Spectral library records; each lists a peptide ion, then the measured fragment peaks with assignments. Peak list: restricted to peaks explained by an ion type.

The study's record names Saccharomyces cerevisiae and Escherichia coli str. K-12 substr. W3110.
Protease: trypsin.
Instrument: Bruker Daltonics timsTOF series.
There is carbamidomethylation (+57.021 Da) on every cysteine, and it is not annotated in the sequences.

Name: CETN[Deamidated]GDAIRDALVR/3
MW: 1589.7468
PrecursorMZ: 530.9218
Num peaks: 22
262.088 9 a2
290.079 9 b2
365.220 10 y6++
391.132 6 b3
421.762 5 y7++
456.251 10 DAIR internal
458.311 21 y4
534.301 5 y10-H2O++
543.304 33 y10++
573.335 17 y5
642.336 21 y12-H2O++
651.340 77 y12++
706.854 8 y13-H2O++
707.358 25 y13-NH3++
712.402 32 y6-NH3
825.496 8 y7-NH3
896.524 34 y8-NH3
913.558 58 y8
1182.609 24 y11-H2O
1200.631 100 y11
1283.663 51 y12-H2O
1430.714 43 y13
Assignment confidence: 0.98

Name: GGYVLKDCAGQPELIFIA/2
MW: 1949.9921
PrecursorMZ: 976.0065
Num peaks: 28
340.184 5 PEL internal
374.244 8 LIF internal
490.271 7 b5
601.340 14 b6-NH3
618.364 6 b6
688.331 6 b13++
713.421 24 PELIFI internal
787.922 7 y14++
792.401 10 b15-H2O++
802.464 69 y7
865.920 6 b16-H2O++
874.932 38 b16++
893.403 5 b8
922.979 9 b17-NH3++
946.456 7 b9-H2O
964.455 14 b9
969.540 8 y9-H2O
1021.473 9 b10
1132.507 12 b11-NH3
1149.535 87 b11
1375.626 42 b13
1460.720 18 a14
1461.761 12 y13
1488.705 79 b14
1584.766 14 b15-NH3
1601.792 100 b15
1730.868 9 b16-H2O
1861.948 55 b17
Assignment confidence: 0.99

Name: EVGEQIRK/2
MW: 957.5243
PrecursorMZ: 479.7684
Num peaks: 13
201.125 5 a2
272.683 3 y4++
303.216 5 y2
315.128 5 GEQ internal
398.290 2 y3-H2O
414.197 2 VGEQ internal
415.248 6 y7++
416.297 8 y3
544.355 22 y4
673.408 6 y5
712.397 14 y6-H2O
730.420 100 y6
829.479 8 y7
Assignment confidence: 0.99